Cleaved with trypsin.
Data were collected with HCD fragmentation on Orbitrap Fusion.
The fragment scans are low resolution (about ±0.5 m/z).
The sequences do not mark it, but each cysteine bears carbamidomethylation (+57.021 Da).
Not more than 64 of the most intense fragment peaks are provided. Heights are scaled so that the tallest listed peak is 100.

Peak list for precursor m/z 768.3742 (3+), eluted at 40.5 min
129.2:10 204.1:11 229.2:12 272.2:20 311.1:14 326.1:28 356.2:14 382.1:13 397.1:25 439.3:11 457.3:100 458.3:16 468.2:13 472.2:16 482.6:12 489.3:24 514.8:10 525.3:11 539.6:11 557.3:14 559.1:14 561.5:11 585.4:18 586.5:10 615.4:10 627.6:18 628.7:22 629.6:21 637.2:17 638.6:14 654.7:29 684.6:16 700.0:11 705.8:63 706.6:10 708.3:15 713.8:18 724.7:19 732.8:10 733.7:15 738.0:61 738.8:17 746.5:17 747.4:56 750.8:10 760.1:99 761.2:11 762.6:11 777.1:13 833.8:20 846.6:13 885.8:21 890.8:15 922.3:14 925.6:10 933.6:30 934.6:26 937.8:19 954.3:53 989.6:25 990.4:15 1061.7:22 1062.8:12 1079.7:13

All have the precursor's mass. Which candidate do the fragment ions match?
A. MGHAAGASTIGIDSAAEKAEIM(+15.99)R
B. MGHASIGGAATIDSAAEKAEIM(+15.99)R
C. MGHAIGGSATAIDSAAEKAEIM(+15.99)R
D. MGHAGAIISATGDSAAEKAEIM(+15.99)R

Option: D; peptide: MGHAGAIISATGDSAAEKAEIM(+15.99)R. Match counts for b and y ions: 12 for A, 12 for B, 11 for C and 15 for D.

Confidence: 99%
Fragment assignments: 561.5 = y10++, 733.7 = y14++, 777.1 = y15++, 833.8 = y16++, 925.6 = y18++, 954.3 = y19++, 989.6 = y20++, 705.8 = y21+++, 326.1 = b3, 397.1 = b4, 525.3 = b6 or b12-H2O++